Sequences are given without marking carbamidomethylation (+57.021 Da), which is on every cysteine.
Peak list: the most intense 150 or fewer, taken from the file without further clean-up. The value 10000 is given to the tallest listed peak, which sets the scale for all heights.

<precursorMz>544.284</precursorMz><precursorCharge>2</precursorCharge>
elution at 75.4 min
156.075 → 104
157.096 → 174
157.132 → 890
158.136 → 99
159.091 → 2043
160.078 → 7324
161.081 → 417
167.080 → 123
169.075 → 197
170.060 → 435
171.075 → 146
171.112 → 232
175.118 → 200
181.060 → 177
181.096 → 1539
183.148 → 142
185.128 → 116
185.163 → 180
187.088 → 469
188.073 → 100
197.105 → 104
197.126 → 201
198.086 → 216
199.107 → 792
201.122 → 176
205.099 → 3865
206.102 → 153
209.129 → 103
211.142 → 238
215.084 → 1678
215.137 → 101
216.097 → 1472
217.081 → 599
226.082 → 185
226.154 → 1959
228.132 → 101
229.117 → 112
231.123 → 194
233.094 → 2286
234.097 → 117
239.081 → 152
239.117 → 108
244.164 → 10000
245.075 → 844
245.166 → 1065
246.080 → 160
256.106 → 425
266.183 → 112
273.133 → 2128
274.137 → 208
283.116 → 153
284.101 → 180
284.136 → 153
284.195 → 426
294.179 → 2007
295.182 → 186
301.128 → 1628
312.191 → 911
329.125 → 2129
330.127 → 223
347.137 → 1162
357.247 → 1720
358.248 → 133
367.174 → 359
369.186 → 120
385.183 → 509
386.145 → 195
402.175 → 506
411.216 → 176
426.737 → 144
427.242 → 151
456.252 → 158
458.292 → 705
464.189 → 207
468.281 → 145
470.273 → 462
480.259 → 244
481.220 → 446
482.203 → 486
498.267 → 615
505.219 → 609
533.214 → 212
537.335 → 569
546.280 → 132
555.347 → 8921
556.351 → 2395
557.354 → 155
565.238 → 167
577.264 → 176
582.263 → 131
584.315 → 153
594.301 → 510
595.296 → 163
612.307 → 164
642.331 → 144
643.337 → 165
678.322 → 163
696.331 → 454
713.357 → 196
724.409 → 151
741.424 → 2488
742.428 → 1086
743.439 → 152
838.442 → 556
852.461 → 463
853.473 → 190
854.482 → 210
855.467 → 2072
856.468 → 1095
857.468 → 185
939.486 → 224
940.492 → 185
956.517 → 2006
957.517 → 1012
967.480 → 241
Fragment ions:
| m/z | ion |
|---|---|
| 159.091 | imm. W |
| 171.112 | PT-CO internal |
| 181.096 | PT-H2O internal |
| 183.148 | LP-CO internal |
| 197.126 | TL-H2O internal |
| 198.086 | TN-H2O internal |
| 199.107 | PT internal |
| 205.099 | a2+ |
| 206.102 | a2+ iso1 |
| 211.142 | LP internal |
| 215.084 | b2-H2O+ |
| 215.137 | TL internal |
| 216.097 | TN internal |
| 226.154 | y2-H2O+ |
| 233.094 | b2+ |
| 234.097 | b2+ iso1 |
| 244.164 | y2+ |
| 245.166 | y2+ iso1 |
| 273.133 | NW-CO internal |
| 274.137 | NW-CO internal iso1 |
| 284.136 | WP internal |
| 294.179 | PTL-H2O internal |
| 295.182 | PTL-H2O internal iso1 |
| 301.128 | NW internal |
| 312.191 | PTL internal |
| 329.125 | b3-H2O+ |
| 330.127 | b3-H2O+ iso1 |
| 347.137 | b3+ |
| 357.247 | y3+ |
| 358.248 | y3+ iso1 |
| 367.174 | WPT-H2O internal |
| 385.183 | WPT internal |
| 402.175 | TNW internal |
| 458.292 | y4+ |
| 498.267 | WPTL internal |
| 505.219 | a4+ |
| 533.214 | b4+ |
| 537.335 | y5-H2O+ |
| 555.347 | y5+ |
| 556.351 | y5+ iso1 |
| 557.354 | y5+ iso2 |
| 741.424 | y6+ |
| 742.428 | y6+ iso1 |
| 838.442 | y7-NH3+ |
| 855.467 | y7+ |
| 856.468 | y7+ iso1 |
| 857.468 | y7+ iso2 |
| 939.486 | y8-NH3+ |
| 940.492 | y8-NH3+ iso1 |
| 956.517 | y8+ |
| 957.517 | y8+ iso1 |
Best match: MTNWPTLPK
Conf.: 99%
Mods: none; Molecular formula: C50H78N12O13S; Theoretical neutral mass: 1086.5532 Da; Explained intensity: 75%; Cleavages seen: 7 of 8; Residues whose order the peaks leave open: P8-K9

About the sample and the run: Sample species: Nitrospira marina Nb-295. Nitrospira marina Nb-295 genome was analysed and its physiology tested; the proteome was compared between cultures grown at atmospheric O2 (~200 µM) and O2-limiting conditions (~5.6 µM). Cells were harvested in exponential growth from replicate cultures of each treatment and analysed by shotgun proteomics with spectral counting. Filtered fixed cells lysed in SDS buffer; tube-gel trypsin digestion with reduction/alkylation; nanoLC C18 160 min gradient on Q Exactive Orbitrap, data-dependent top 15 MS/MS, m/z 380-1580. Experimental condition: strain: Nb-295; material: cells. The protease used was trypsin. The peptides were measured on Q Exactive.